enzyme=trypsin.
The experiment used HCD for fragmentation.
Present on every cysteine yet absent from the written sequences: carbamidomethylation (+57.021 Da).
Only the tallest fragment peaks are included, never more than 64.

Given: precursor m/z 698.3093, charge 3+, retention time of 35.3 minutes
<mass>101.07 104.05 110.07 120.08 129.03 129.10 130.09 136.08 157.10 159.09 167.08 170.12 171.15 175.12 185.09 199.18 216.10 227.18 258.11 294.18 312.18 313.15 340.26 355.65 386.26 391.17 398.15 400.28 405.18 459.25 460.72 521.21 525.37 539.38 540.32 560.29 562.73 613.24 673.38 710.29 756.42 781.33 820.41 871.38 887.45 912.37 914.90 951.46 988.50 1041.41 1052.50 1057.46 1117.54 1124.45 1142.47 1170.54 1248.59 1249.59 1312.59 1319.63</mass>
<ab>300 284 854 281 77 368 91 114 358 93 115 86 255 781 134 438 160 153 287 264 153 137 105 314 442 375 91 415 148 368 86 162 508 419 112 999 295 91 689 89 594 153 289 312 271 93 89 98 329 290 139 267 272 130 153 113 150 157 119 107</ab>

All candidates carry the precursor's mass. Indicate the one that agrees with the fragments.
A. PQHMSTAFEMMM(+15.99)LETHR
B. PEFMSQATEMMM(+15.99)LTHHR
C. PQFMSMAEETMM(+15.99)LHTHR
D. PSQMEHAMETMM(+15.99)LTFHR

Answer: D
Matched ions (b and y): 2 for A, 2 for B, 2 for C and 19 for D.

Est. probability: 0.95
Peak annotations: y4 560.29; imm. H 110.07; y1 175.12; y5 673.38; y6-CH4SO 756.42; b7 2+ 391.17; y3 459.25; a2 157.10; y8-CH4SO 988.50; b6 2+ 355.65; imm. Q 101.07; b10-H2O 2+ 562.73; b9 1041.41; y6 820.41; imm. M 104.05; imm. F 120.08; y9-CH4SO 1117.54; y7-CH4SO 887.45; b9 2+ 521.21; internal-SQ 216.10; y10-CH4SO iso1 1249.59; b7 781.33; b10 1142.47; y2 312.18; y10-CH4SO 1248.59; y8 1052.50; b3 313.15; b2 185.09; b10-H2O 1124.45; y10 1312.59; b2-H2O 167.08; y11-CH4SO 1319.63; y7 951.46; b8 912.37; internal-MEH 398.15; b6 710.29